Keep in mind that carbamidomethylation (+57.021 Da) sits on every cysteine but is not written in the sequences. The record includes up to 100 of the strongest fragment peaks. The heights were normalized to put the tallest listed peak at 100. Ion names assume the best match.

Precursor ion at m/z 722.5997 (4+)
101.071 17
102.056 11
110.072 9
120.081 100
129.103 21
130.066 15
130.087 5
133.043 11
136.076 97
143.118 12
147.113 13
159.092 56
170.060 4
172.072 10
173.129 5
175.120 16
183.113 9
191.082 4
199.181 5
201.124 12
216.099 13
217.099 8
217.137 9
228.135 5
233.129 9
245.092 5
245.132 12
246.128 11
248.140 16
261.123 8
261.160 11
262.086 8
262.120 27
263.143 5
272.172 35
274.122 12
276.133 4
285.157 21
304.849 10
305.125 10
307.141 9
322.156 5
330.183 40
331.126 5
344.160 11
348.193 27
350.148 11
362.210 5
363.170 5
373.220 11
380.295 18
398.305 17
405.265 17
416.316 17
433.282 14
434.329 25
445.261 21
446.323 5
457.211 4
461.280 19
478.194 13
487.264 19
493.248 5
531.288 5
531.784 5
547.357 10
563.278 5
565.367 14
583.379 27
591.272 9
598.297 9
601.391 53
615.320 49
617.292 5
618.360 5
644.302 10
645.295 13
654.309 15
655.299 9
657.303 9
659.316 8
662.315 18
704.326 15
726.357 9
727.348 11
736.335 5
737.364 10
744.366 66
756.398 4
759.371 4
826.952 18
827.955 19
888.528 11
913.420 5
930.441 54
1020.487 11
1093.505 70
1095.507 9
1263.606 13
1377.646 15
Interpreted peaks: 120.081 (imm(F)), 136.076 (imm(Y)), 1093.505 (y8+), 744.366 (y6+), 159.092 (imm(W)), 930.441 (y7+), 615.320 (y5+), 272.172 (y2+), 262.120 (b2+), 285.157 (int(ING)), 487.264 (y4+), 662.315 (b6+), 101.071 (imm(Q)), 175.120 (y1+), 1377.646 (y11+), 216.099 (int(NT)), 645.295 (b6-NH3+), 478.194 (b4+), 1263.606 (y10+), 274.122 (int(CL)), 246.128 (int(CL-CO)), 133.043 (imm(C(cam))), 727.348 (y6-NH3+), 102.056 (imm(E)), 373.220 (y3+), 350.148 (int(YW)), 172.072 (int(NG)), 644.302 (b6-H2O+), 737.364 (y12-NH3++), 591.272 (b5+), 726.357 (y6-H2O+), 598.297 (y5-NH3+), 233.129 (int(PY-CO)), 261.123 (int(PY)), 262.086 (int(TC)), 736.335 (int(PYTTCL)), 228.135 (int(IN)), 245.092 (b2-NH3+), 331.126 (int(NTD)), 913.420 (y7-NH3+), 322.156 (int(YW-CO)), 363.170 (b3+), 457.211 (y7-NH3++), 759.371 (b7+)
Candidates:
#1 FNTDIAPYTTCLINGIYWEQNTPR: 99%
Modified residues: only the fixed ones; Molecular formula: C130H191N33O40S; Monoisotopic mass: 2886.3647 Da; Share of listed intensity explained: 57%; Bond coverage: 16 of 23; Species: Homo sapiens; Observed mass: 2886.370 Da; Order not shown by the fragments: F1-N2, Y8-I13, G15-I16

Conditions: Sampled organism(s): Homo sapiens. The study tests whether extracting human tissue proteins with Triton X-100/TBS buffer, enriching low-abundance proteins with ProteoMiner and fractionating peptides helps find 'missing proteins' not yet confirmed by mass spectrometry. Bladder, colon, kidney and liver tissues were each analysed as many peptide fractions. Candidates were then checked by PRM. Experimental condition: material: liver tissue; method: LC-MS/MS, Q Exactive HF. Digestion of the proteins employed trypsin. MS2 fragmentation method: HCD.